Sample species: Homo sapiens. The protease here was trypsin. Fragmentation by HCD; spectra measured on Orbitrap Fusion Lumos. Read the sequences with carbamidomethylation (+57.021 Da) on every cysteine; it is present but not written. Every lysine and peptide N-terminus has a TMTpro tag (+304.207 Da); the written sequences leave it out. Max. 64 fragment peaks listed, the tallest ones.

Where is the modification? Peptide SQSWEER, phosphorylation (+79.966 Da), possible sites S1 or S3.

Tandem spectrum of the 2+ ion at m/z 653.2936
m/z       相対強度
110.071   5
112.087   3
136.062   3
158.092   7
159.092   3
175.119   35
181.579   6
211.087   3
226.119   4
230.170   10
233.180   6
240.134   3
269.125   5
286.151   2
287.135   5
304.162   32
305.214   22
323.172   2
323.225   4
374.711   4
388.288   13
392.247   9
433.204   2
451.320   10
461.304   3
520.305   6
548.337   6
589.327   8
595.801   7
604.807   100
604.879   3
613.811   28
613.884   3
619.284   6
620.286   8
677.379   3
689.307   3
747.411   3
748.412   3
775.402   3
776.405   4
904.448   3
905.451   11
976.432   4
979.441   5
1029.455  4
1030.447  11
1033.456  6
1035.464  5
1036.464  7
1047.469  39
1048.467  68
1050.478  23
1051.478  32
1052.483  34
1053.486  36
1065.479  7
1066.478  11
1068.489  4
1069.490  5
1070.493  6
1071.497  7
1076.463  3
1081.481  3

S3 accounts for b1 at 392.247 and b2 at 520.305, which S1 cannot do. The residue carrying it is S3: SQS[+79.9663]WEER.

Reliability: very high, 99%
Fragment assignments: y1 at 175.119, y2 at 304.162, cleaved tag at 305.214, b1 at 392.247, b3-H3PO4 at 589.327, y1-NH3 at 158.092, b2 at 520.305, y4 at 619.284, y2-NH3 at 287.135, immonium W at 159.092, b5-H3PO4 at 904.448, immonium R-NH3 at 112.087, b4-H3PO4 at 775.402, y2-H2O at 286.151, y3 at 433.204